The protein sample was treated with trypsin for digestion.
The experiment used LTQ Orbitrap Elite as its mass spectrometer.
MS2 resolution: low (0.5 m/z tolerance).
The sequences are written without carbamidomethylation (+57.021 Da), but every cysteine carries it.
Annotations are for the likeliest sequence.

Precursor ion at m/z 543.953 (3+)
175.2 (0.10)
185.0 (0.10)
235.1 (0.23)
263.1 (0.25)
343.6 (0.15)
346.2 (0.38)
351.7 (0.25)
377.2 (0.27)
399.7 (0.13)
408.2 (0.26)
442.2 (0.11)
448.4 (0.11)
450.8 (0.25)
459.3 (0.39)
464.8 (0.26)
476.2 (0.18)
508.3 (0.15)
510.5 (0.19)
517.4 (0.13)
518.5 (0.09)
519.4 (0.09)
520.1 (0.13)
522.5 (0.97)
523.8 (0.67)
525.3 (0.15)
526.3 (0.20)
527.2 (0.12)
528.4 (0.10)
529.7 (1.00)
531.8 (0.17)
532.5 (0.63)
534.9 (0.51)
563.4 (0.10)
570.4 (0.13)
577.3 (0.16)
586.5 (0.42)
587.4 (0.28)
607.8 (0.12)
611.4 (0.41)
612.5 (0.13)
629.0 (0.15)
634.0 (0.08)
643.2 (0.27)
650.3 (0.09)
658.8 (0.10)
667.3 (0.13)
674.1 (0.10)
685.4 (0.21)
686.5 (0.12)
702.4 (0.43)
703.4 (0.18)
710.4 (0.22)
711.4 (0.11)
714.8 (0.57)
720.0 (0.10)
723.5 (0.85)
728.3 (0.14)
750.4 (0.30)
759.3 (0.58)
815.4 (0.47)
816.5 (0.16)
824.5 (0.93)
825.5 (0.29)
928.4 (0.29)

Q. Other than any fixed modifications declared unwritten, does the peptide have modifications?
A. Yes, as follows: carbamylation on K12.

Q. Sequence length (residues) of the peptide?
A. Peptide length = 13 residues.

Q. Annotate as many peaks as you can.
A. b9²⁺ = 522.5 | y11²⁺ = 723.5 | y12²⁺ = 759.3 | b7 or y6 = 815.4 | y5 = 702.4 | b10²⁺ = 586.5 | y3 = 459.3 | y2 = 346.2 | b8 = 928.4 | y4 = 587.4 | y6²⁺ or b7²⁺ = 408.2 | b8²⁺ = 464.8 | y5²⁺ = 351.7 | y5-NH3 = 685.4 | y5 13C = 703.4 | b12²⁺ = 728.3 | b4 = 442.2 | y1 = 175.2 | y10²⁺ = 658.8 | b11-H2O²⁺ = 634.0

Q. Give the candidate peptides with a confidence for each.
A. IAEKDEEIDQLK[+43.0058]R 90%

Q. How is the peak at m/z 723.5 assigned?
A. Peak m/z 723.5 -> y11²⁺: the last 11 residues (EKDEEIDQLKR), charge 2+.

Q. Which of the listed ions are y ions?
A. y1, y2, y3, y4, y5, y10, y11 and y12.